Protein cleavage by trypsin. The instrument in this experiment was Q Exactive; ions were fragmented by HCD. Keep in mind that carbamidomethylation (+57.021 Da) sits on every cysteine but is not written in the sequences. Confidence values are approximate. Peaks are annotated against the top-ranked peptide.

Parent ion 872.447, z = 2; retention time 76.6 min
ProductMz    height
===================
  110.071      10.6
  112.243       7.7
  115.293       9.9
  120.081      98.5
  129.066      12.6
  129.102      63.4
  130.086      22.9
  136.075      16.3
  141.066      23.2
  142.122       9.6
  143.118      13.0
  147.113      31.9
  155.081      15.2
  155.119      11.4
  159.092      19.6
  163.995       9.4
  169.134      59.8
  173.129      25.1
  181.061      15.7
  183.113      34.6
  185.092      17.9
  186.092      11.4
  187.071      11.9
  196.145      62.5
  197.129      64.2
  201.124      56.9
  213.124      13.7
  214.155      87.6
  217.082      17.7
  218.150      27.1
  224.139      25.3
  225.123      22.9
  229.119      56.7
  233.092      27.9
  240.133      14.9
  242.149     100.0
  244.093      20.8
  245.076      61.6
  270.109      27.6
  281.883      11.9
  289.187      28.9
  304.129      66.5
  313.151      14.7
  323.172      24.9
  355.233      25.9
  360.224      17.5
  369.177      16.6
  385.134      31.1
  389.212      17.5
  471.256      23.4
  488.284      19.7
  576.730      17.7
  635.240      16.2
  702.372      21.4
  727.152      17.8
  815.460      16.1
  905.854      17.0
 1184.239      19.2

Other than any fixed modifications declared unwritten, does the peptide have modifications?
Modifications to report: none.

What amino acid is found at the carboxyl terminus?
K (lysine).

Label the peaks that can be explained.
- 147.113: y1
- 218.150: y2
- 289.187: y3
- 360.224: y4
- 488.284: y5
- 702.372: y7
- 815.460: y8
- 229.119: b2
- 129.102: y1-H2O
- 130.086: y1-NH3
- 471.256: y5-NH3
- 201.124: a2
- 159.092: Imm-W

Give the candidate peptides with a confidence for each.
LDEGTVQWIVDQAAAK (very high)

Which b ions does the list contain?
b2.

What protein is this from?
Myotubularin-related protein 5 (SBF1, O95248), residues 509 to 524.

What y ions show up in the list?
y1, y2, y3, y4, y5, y7 and y8.